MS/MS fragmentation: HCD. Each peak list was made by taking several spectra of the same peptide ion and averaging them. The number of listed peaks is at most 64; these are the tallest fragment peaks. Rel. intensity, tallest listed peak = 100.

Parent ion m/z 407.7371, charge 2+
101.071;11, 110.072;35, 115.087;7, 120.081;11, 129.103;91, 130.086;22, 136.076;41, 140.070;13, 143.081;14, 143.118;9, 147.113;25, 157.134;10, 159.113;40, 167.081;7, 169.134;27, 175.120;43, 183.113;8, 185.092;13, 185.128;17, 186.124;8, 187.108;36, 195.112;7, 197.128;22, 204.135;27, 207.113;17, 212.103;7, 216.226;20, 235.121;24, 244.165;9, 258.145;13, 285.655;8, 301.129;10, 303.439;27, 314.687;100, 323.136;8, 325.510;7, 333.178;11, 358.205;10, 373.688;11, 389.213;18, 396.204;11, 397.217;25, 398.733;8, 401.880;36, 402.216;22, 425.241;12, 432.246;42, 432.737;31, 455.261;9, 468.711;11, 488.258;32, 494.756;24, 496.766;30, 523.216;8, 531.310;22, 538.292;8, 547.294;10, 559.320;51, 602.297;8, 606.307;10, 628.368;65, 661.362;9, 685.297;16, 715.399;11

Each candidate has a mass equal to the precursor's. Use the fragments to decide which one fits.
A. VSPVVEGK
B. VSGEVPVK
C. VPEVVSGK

A, i.e. VSPVVEGK.

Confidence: 0.99
Fragment matches: 129.103 is y1-H2O; 130.086 is y1-NH3; 147.113 is y1; 159.113 is a2; 186.124 is y2-H2O; 187.108 is b2; 204.135 is y2; 314.687 is y6++; 333.178 is y3; 358.205 is y7++; 398.733 is precursor-H2O++; 425.241 is internal PVVE; 432.246 is y4; 531.310 is y5; 628.368 is y6; 715.399 is y7